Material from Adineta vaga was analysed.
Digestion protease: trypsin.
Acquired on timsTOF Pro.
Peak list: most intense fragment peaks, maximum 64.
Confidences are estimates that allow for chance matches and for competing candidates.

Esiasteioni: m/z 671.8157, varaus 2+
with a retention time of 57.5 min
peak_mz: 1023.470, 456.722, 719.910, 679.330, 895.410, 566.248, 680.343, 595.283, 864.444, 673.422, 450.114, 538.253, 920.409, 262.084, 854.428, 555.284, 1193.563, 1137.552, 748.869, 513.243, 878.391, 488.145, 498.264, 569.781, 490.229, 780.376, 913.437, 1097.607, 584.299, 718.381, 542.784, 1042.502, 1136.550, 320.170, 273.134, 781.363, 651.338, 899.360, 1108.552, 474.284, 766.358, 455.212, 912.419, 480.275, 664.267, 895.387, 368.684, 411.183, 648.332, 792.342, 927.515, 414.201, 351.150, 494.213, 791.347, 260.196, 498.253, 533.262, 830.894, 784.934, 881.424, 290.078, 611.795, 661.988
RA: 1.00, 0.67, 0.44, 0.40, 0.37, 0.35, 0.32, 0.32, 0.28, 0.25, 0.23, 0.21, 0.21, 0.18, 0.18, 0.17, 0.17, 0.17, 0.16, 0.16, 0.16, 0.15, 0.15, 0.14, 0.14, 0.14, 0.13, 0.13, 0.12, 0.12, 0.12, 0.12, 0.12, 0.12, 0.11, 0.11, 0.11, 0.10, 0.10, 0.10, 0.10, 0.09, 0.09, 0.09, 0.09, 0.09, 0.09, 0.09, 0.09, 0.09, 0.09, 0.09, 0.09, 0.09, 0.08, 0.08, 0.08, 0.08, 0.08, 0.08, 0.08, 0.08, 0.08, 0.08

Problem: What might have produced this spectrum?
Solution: NWQHITDQIGM
Conf.: high, 99%

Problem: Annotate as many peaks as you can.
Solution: 273.134: a2; 320.170: y3; 411.183: b3-18; 414.201: DQIG internal; 513.243: y9-17^2; 538.253: a4; 566.248: b4; 651.338: a5; 679.330: b5; 780.376: b6; 878.391: b7-17; 895.410: b7; 1023.470: b8; 1042.502: y9; 1108.552: a9; 1136.550: b9; 1137.552: b9 13C; 1193.563: b10

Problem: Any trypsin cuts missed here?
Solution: Count: 0.